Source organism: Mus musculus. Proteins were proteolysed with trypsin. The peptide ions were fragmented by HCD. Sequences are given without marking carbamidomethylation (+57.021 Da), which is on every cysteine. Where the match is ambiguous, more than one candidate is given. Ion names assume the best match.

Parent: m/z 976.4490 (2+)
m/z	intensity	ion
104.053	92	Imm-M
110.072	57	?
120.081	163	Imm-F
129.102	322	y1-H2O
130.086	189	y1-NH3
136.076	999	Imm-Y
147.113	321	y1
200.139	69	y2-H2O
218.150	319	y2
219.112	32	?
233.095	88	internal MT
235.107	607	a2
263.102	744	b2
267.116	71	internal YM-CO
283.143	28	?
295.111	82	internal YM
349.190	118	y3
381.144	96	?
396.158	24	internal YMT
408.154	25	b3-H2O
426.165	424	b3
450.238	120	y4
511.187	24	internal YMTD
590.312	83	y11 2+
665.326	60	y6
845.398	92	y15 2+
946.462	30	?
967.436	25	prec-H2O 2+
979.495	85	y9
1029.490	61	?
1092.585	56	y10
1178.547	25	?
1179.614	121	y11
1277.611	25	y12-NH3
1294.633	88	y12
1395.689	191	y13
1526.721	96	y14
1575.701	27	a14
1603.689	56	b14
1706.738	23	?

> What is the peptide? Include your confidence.
DFYMTDSISRASQTMAK
Reliability: very strong

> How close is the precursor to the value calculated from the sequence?
Against the calculated m/z of 976.4481, the error is +1.0 ppm.

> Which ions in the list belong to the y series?
y1, y2, y3, y4, y6, y9, y10, y11, y12, y13, y14 and y15.